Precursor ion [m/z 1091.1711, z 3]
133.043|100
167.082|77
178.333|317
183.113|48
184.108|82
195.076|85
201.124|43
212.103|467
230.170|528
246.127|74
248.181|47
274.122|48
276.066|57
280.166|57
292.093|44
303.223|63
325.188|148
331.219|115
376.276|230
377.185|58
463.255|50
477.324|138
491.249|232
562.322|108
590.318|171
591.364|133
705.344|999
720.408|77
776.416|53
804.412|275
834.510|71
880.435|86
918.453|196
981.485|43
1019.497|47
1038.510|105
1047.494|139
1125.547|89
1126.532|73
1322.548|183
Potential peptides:
  [TMT6plex]-TC[Carbamidomethyl]VDVNEC[Carbamidomethyl]DLNPNIC[Carbamidomethyl]LSGTC[Carbamidomethyl]ENTK[TMT6plex], 0.99
Share of listed intensity explained: 86%
Bond coverage: 16 of 23
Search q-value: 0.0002
Protein: Fibrillin-1 (FBN1, P35555)
Residues: 1277-1300
Taxon: Homo sapiens
Neutral mass: 3270.491 Da
Order taken from the database: C8-D9, L10-L16
Matched peaks:
imm C(cam)	133.043
int. LS-H2O	183.113
int. NP-CO	184.108
int. LS	201.124
int. NP	212.103
tag ion	230.170
int. IC[Carbamidomethyl]-CO	246.127
int. IC[Carbamidomethyl]	274.122
int. C[Carbamidomethyl]D	276.066
a1	303.223
int. LNP	325.188
b1	331.219
y1	376.276
a2	463.255
y2	477.324
b2	491.249
a3	562.322
b3	590.318
y3	591.364
b4	705.344
y4	720.408
a5	776.416
b5	804.412
y5	880.435
b6	918.453
y6	981.485
a7	1019.497
y7	1038.510
b7	1047.494
y8	1125.547
b9	1322.548

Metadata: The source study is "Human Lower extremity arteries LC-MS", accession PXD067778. The sample was prepared from Homo sapiens. Lower extremity artery tissue from amputations; proteins digested and TMT6-labelled, pooled, analysed by LC-MS/MS on a TripleTOF 5600 with a 95 min gradient, two repeat injections. Sample conditions: material: lower extremity artery. The protease used was trypsin. For these measurements the instrument was TripleTOF 5600 and fragmentation was done by HCD.